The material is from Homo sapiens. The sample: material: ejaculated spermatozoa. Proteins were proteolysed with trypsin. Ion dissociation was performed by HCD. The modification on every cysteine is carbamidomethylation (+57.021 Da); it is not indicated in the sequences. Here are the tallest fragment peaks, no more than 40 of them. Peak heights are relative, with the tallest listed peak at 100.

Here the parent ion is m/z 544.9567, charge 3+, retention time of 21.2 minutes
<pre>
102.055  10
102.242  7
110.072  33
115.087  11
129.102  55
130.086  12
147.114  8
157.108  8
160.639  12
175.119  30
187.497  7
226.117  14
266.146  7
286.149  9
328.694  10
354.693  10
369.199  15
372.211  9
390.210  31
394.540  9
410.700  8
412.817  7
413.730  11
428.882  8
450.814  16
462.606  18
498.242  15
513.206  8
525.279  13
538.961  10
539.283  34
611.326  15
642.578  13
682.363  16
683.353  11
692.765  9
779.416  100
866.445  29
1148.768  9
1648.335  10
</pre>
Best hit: REKPQQSPAIEHGR
Certainty: confident
Intensity explained: 54%
Protein match: Myeloid leukemia factor 1 (MLF1, P58340)
Location: 234-247
Observed mass: 1631.848 Da
Fragment annotation:
<pre>
102.055  10 = immonium E
102.242  7 = unknown
110.072  33 = immonium H
115.087  11 = unknown
129.102  55 = unknown
130.086  12 = unknown
147.114  8 = unknown
157.108  8 = y1-H2O
160.639  12 = unknown
175.119  30 = y1
187.497  7 = unknown
226.117  14 = int(PQ)
266.146  7 = unknown
286.149  9 = b2
328.694  10 = unknown
354.693  10 = unknown
369.199  15 = y3
372.211  9 = unknown
390.210  31 = y7²⁺
394.540  9 = unknown
410.700  8 = unknown
412.817  7 = unknown
413.730  11 = unknown
428.882  8 = unknown
450.814  16 = unknown
462.606  18 = unknown
498.242  15 = y4
513.206  8 = unknown
525.279  13 = unknown
538.961  10 = unknown
539.283  34 = prec-NH3³⁺
611.326  15 = y5
642.578  13 = unknown
682.363  16 = y6
683.353  11 = unknown
692.765  9 = unknown
779.416  100 = y7
866.445  29 = y8
1148.768  9 = unknown
1648.335  10 = unknown
</pre>